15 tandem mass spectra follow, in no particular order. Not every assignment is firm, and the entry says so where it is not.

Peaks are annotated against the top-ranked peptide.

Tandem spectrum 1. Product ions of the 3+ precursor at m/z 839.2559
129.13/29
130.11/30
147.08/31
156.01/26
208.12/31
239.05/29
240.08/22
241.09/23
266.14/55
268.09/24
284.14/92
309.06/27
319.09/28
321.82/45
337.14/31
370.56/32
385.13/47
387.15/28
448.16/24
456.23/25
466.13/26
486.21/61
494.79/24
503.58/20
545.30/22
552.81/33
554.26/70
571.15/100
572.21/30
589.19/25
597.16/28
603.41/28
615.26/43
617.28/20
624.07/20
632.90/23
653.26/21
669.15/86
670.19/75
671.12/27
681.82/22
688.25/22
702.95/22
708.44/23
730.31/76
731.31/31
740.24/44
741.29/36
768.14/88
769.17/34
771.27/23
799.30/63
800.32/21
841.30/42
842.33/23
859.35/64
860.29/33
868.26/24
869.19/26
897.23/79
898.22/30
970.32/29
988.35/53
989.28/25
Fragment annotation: none made
Putative peptide: no confident match
Observed mass: 2514.746 Da

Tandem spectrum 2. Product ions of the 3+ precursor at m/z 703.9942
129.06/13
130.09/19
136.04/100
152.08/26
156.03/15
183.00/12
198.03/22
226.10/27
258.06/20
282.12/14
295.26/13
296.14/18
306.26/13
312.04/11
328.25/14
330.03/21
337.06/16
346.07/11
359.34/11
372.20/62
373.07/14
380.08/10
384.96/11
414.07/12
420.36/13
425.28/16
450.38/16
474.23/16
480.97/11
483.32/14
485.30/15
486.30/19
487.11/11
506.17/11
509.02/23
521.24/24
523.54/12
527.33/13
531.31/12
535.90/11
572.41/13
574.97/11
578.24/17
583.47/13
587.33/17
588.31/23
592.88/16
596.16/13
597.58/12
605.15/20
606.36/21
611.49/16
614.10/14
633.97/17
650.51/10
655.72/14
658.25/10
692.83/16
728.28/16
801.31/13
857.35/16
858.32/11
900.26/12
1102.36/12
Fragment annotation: 372.20 y_3, 614.10 y_5, 728.28 y_6, 857.35 y_7, 1102.36 y_9, 587.33 y_10(2+), 296.14 b_2, 506.17 b_4, 130.09 y_1-NH3, 198.03 b_2-H3PO4, 521.24 b_5-H3PO4, 373.07 y_3 13C, 858.32 y_7 13C
Putative peptide: KS(+79.97)PLIESTANMENNQPQK with an M+1 precursor
Match probability: 98%
Formula: C84H142N25O34PS
Theoretical neutral mass: 2107.9609 Da
Organism: Mus musculus
Observed mass: 2108.961 Da (M+1 peak)
Order not shown by the fragments: K1-S2, P3-L4, I5-T8, N10-M11, N14-Q15, P16-K18

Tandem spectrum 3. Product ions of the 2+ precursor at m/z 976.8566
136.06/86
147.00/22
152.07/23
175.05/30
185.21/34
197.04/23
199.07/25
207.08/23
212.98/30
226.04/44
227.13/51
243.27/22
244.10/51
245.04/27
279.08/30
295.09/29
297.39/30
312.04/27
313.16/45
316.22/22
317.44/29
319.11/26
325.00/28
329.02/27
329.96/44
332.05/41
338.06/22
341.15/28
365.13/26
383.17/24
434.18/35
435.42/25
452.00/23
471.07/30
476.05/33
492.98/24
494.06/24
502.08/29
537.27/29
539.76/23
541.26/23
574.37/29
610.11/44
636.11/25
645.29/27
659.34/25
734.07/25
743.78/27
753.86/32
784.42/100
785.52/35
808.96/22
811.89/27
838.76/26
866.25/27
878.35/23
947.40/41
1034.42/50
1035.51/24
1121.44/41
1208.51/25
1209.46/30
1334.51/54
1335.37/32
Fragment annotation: 175.05 y_1, 329.02 y_3, 784.42 y_8, 947.40 y_9, 1034.42 y_10, 1121.44 y_11, 1208.51 y_12, 312.04 y_3-NH3, 383.17 y_4-NH3, 1334.51 y_14-H3PO4, 734.07 b_7-H3PO4, 492.98 a_4, 136.06 immonium Y, 785.52 y_8 13C, 1035.51 y_10 13C, 1335.37 y_14-H3PO4 13C
Putative peptide: SS(+79.97)S(+79.97)VGS(+79.97)SSSYPISSAGPR
Match probability: 25%
Runners-up: S(+79.97)S(+79.97)SVGS(+79.97)SSSYPISSAGPR - 25%; S(+79.97)SS(+79.97)VGS(+79.97)SSSYPISSAGPR - 20%; S(+79.97)S(+79.97)S(+79.97)VGSSSSYPISSAGPR - 15%; another sequence or form - 15%
Localization is not certain.
Organism: Mus musculus
Observed mass: 1951.699 Da

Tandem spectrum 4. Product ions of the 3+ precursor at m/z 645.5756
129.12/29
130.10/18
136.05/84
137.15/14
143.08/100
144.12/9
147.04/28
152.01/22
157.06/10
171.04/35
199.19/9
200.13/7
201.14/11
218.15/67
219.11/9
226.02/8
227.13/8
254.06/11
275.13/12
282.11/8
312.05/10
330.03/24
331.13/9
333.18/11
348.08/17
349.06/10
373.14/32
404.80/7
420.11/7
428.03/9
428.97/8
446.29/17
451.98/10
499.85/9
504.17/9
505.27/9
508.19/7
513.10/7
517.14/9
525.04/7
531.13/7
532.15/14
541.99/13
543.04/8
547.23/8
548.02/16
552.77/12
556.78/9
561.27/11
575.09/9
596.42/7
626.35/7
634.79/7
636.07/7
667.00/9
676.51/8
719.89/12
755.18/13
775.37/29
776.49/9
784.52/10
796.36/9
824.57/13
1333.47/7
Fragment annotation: none made
Putative peptide: unassigned
Observed mass: 1933.705 Da

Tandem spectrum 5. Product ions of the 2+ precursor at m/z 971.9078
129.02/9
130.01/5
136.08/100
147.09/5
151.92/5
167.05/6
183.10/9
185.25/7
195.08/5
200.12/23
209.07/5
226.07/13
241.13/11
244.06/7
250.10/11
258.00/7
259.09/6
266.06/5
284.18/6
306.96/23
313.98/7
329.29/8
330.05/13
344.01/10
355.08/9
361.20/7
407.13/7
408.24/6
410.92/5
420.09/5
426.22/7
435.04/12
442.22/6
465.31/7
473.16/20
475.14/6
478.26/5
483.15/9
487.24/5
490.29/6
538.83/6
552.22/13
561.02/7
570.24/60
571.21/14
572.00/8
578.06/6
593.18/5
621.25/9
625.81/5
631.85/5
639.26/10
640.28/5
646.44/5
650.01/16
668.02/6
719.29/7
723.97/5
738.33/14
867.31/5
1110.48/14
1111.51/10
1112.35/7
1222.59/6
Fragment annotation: 147.09 y_1, 473.16 y_4, 570.24 y_5, 483.15 y_8(2+), 200.12 b_2, 329.29 b_3, 129.02 y_1-H2O, 552.22 y_5-H2O, 639.26 y_6-H3PO4, 719.29 y_6-H2O, 738.33 y_7-H3PO4, 867.31 y_8-H3PO4, 1110.48 y_11-H3PO4, 183.10 b_2-NH3, 426.22 b_4-NH3, 136.08 immonium Y, 571.21 y_5 13C, 640.28 y_6-H3PO4 13C, 1111.51 y_11-H3PO4 13C
Putative peptide: AQENYEGGEEVS(+79.97)PPQTK
Match probability: 99%
Formula: C78H120N21O35P
Theoretical neutral mass: 1941.7993 Da
Organism: Mus musculus
Observed mass: 1941.801 Da
Order not shown by the fragments: A1-Q2, N4-E9, E10-S12, P14-T16

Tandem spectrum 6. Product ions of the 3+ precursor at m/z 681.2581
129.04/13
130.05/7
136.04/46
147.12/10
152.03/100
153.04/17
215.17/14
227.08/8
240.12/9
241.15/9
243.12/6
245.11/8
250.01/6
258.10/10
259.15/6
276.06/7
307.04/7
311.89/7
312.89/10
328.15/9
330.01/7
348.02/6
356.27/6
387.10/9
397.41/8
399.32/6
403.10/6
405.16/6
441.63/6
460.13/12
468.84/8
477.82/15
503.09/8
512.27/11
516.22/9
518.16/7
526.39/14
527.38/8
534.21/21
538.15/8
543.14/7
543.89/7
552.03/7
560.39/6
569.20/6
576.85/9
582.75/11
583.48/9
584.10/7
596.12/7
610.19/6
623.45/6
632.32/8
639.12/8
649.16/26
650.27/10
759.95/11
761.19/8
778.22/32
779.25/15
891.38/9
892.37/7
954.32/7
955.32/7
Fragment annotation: 147.12 y_1, 276.06 y_2, 405.16 y_3, 534.21 y_4, 649.16 y_5, 778.22 y_6, 891.38 y_7, 328.15 b_3, 518.16 b_8(2+), 258.10 y_2-H2O, 387.10 y_3-H2O, 538.15 y_9-H3PO4(2+), 240.12 b_2-NH3, 129.04 y_1-H2O or b_2(2+), 650.27 y_5 13C, 779.25 y_6 13C
Putative peptide: KKAS(+79.97)EDES(+79.97)DLEDEEEK with an M+1 precursor
Match probability: 99%
Formula: C75H123N19O43P2
Theoretical neutral mass: 2039.7497 Da
Organism: Mus musculus
Observed mass: 2040.752 Da (M+1 peak)
Order not shown by the fragments: K1-A3, S4-S8

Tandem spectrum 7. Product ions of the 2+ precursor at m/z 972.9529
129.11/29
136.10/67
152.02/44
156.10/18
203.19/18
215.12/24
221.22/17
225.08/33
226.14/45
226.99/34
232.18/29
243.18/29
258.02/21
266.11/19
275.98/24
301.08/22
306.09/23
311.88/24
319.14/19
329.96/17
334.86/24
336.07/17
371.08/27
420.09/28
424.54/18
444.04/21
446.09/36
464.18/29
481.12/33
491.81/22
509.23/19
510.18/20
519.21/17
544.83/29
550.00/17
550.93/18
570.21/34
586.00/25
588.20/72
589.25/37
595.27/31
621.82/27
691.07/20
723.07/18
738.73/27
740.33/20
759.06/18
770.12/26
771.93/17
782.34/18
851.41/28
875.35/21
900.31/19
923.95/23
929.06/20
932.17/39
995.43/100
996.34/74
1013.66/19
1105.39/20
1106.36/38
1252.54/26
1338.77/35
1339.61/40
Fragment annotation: 232.18 y_2, 319.14 y_3, 420.09 y_4, 588.20 y_6, 243.18 b_2, 371.08 b_3, 595.27 b_5, 723.07 b_6, 301.08 y_3-H2O, 995.43 y_10-H3PO4, 1338.77 y_13-H3PO4, 225.08 b_2-H2O, 215.12 a_2, 589.25 y_6 13C
Putative peptide: LEQHSQQPQLS(+79.97)PATSGR with an M+1 precursor
Match probability: 98%
Formula: C77H127N26O31P
Theoretical neutral mass: 1942.8898 Da
Organism: Mus musculus
Observed mass: 1943.891 Da (M+1 peak)
Order not shown by the fragments: L1-E2, H4-S5, Q7-S11, P12-A13, G16-R17

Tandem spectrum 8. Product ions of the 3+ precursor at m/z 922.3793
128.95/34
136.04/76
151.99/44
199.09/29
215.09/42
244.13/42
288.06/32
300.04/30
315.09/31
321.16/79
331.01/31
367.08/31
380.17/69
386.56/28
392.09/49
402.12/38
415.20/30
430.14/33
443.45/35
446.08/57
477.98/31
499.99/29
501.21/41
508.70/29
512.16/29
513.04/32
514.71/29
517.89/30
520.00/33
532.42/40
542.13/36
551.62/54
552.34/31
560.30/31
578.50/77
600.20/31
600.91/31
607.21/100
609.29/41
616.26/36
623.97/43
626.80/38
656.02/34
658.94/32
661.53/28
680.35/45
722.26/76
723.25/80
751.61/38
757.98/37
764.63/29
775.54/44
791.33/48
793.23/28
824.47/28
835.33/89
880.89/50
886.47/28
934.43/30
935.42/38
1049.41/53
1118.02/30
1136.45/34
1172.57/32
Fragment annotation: 321.16 y_3, 392.09 y_4, 607.21 y_6, 722.26 y_7, 835.33 y_8, 934.43 y_9, 1049.41 y_10, 1136.45 y_11, 380.17 b_3, 446.08 b_7(2+), 793.23 b_7-H3PO4, 609.29 b_10-H3PO4(2+), 215.09 a_2
Putative peptide: LEHS(+79.97)KESQES(+79.97)ADQSDVIDSQASSK
Match probability: 35%
Runners-up: LEHS(+79.97)KES(+79.97)QESADQSDVIDSQASSK - 35%; LEHSKES(+79.97)QES(+79.97)ADQSDVIDSQASSK - 25%
Localization is not certain.
Organism: Mus musculus
Observed mass: 2764.116 Da

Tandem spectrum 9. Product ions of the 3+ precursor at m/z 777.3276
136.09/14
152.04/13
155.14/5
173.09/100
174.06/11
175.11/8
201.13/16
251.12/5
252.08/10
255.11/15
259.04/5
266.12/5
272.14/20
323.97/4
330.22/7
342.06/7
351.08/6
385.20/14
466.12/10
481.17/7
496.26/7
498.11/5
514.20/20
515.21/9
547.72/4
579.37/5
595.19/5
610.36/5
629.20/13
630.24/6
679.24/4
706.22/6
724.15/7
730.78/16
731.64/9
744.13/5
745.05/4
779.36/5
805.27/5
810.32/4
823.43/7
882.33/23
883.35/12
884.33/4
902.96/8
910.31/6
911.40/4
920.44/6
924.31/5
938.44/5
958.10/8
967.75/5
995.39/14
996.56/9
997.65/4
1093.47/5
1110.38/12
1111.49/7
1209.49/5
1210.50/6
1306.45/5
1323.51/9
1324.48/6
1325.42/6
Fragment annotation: none made
Putative peptide: unidentified
Observed mass: 2328.961 Da

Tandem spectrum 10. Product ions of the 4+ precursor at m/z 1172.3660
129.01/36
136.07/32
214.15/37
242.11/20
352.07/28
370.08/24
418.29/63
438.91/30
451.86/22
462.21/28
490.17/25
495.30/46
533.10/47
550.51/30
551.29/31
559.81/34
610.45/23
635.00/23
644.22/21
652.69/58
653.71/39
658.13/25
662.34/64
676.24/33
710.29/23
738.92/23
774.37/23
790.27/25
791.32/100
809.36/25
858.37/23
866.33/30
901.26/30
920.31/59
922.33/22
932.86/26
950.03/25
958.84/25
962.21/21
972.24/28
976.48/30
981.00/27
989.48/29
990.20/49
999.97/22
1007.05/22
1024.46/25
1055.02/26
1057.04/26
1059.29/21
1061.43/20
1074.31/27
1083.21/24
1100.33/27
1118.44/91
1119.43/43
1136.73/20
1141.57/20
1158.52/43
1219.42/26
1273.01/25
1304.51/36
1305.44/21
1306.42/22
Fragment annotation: none made
Putative peptide: unassigned
Observed mass: 4685.435 Da

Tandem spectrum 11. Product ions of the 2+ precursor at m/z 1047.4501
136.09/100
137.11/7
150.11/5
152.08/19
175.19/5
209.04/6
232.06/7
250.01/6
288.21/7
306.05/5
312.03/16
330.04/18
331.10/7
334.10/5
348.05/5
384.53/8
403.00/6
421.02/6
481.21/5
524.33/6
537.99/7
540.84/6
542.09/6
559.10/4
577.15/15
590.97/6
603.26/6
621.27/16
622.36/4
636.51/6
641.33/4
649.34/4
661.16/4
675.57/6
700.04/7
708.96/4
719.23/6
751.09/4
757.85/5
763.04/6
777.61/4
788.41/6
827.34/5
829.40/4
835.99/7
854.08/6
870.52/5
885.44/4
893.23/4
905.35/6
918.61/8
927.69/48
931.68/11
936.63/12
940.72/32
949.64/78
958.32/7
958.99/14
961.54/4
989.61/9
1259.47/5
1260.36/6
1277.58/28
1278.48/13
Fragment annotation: none made
Putative peptide: unassigned
Observed mass: 2092.886 Da

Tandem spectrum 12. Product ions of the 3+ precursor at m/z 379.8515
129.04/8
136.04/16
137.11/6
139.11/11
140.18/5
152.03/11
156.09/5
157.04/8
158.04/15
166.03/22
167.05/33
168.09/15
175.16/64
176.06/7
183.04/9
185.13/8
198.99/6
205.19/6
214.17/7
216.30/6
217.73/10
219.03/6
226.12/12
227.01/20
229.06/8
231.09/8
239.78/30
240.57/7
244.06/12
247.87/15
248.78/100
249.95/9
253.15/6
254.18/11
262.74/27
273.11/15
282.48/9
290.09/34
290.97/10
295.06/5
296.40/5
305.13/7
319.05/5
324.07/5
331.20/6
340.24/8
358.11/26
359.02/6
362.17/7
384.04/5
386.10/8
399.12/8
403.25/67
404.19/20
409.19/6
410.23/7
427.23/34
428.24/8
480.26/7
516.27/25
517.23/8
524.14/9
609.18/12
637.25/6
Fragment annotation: 175.16 y_1, 290.09 y_2, 403.25 y_3, 516.27 y_4, 244.06 b_2, 358.11 b_3, 157.04 y_1-H2O, 158.04 y_1-NH3, 273.11 y_2-NH3, 226.12 b_2-H2O, 427.23 b_4-H3PO4, 214.17 b_4-H3PO4(2+), 254.18 b_4-H2O(2+), 262.74 b_5-H3PO4(2+), 637.25 b_6-H3PO4, 319.05 b_6-H3PO4(2+), 359.02 b_3 13C, 404.19 y_3 13C, 428.24 b_4-H3PO4 13C, 517.23 y_4 13C
Putative peptide: SRNS(+79.97)PLLDR
Match probability: 98%
Formula: C43H77N16O18P
Theoretical neutral mass: 1136.5339 Da
Organism: Mus musculus
Observed mass: 1136.533 Da
Order not shown by the fragments: S1-R2, S4-P5

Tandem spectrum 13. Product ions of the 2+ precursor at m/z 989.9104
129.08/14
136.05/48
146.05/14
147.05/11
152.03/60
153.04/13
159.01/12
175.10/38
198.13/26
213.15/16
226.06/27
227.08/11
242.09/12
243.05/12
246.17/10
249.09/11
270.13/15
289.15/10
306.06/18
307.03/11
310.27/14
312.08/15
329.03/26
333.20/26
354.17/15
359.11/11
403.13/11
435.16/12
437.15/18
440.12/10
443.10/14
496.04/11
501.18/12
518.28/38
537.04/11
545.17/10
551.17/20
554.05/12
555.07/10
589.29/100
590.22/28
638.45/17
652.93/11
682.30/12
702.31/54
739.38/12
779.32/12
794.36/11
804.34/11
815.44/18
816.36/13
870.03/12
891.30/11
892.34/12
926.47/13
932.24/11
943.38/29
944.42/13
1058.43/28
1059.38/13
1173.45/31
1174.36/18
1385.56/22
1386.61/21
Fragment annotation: 175.10 y_1, 246.17 y_2, 333.20 y_3, 518.28 y_5, 589.29 y_6, 702.31 y_7, 815.44 y_8, 943.38 y_9, 1058.43 y_10, 1173.45 y_11, 496.04 b_4, 501.18 y_5-NH3, 926.47 y_9-NH3, 1385.56 y_13-H3PO4, 270.13 b_3-H3PO4, 590.22 y_6 13C, 944.42 y_9 13C, 1059.38 y_10 13C, 1174.36 y_11 13C, 1386.61 y_13-H3PO4 13C
Putative peptide: TS(+79.97)VQT(+79.97)EDDQLIAGQSAR
Match probability: 80%
Runners-up: T(+79.97)SVQT(+79.97)EDDQLIAGQSAR - 15%
Localization is not certain.
Observed mass: 1977.806 Da

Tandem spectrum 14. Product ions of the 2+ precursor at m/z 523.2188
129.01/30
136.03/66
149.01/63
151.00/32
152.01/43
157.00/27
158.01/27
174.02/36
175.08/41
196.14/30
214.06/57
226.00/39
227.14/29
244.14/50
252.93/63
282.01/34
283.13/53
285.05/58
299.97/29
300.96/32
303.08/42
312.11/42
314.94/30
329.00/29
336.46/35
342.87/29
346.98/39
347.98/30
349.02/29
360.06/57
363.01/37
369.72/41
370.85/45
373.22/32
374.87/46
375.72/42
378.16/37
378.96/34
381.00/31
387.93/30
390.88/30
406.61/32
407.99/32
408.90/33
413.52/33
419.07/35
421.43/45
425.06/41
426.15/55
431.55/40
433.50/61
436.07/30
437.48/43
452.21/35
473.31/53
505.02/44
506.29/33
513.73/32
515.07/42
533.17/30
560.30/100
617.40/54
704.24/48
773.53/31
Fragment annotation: 175.08 y_1, 360.06 y_3, 473.31 y_4, 560.30 y_5, 617.40 y_6, 704.24 y_7, 244.14 b_3-H3PO4, 157.00 b_2-H3PO4 or y_1-H2O
Putative peptide: SS(+79.97)SSGSLNAR
Match probability: 50%
Runners-up: S(+79.97)SSSGSLNAR - 35%; SSS(+79.97)SGSLNAR - 10%
Localization is not certain.
Organism: Mus musculus
Observed mass: 1044.423 Da

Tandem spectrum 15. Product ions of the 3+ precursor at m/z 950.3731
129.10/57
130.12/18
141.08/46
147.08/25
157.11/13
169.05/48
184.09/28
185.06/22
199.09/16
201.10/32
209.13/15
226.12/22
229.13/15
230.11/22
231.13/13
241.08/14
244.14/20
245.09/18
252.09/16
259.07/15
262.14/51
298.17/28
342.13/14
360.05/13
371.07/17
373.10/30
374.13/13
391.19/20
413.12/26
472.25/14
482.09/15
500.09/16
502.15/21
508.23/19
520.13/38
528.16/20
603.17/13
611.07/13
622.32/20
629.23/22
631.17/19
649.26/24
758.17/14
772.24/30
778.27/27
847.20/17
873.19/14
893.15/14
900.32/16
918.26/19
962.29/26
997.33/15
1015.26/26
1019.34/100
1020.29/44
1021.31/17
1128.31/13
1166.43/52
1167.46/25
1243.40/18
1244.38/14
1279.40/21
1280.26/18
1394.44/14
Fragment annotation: 147.08 y_1, 262.14 y_2, 391.19 y_3, 520.13 y_4, 649.26 y_5, 778.27 y_6, 129.10 b_2, 230.11 b_3, 244.14 y_2-H2O, 962.29 y_8-H3PO4, 1019.34 y_9-H3PO4, 1166.43 y_10-H3PO4, 1020.29 y_9-H3PO4 13C, 1167.46 y_10-H3PO4 13C
Putative peptide: GATPAEDDEDKDIDLFGS(+79.97)DEEEEDK
Match probability: 99%
Formula: C113H170N27O57P
Theoretical neutral mass: 2848.0971 Da
Organism: Mus musculus
Observed mass: 2848.097 Da
Order not shown by the fragments: G1-A2, P4-D19

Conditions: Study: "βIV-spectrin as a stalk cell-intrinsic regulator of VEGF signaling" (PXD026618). This one is from Mus musculus. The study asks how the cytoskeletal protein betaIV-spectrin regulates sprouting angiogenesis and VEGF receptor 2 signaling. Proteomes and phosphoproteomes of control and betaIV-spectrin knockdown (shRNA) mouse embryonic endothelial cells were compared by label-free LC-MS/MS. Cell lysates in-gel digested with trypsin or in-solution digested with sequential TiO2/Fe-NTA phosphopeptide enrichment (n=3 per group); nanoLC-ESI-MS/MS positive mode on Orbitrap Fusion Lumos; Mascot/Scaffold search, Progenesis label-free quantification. The mass spectrometer was Orbitrap Fusion Lumos. Fragments were measured at unit resolution, so match them within 0.5 m/z.